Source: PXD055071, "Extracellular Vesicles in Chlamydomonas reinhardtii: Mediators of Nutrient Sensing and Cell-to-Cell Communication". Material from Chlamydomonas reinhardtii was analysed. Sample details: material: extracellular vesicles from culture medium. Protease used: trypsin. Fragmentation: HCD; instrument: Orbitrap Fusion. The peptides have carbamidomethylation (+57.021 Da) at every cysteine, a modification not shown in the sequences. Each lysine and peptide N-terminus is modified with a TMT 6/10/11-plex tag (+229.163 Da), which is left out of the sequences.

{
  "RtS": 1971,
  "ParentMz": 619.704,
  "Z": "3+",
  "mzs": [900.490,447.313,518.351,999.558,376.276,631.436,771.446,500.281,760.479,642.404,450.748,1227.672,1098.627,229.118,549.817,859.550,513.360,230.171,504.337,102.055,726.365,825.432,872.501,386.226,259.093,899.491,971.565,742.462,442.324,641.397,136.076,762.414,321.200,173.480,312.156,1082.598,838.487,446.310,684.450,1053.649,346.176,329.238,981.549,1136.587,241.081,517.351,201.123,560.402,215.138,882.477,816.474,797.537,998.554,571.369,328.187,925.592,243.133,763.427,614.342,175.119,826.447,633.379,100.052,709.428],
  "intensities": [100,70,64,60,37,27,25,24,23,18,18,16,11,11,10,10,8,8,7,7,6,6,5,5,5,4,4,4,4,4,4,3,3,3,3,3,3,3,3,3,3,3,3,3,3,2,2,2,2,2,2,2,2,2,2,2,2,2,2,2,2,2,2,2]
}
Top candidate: LLDLLQQYHGAK
Chance of being right: 99%
Also possible: nothing close
PTMs: only the fixed ones | Chemical formula: C80[13C]8H143N19[15N]2O22 | Monoisotopic mass: 1856.0926 Da | Share of listed intensity explained: 21%
Peaks accounted for: y2 (447.313), y1 (376.276), tag ion (230.171), y3 (504.337), y4 (641.397), immonium Y (136.076), y4++ (321.200), b4 (684.450), b7 (1053.649), b5 (797.537), b3 (571.369), b6 (925.592)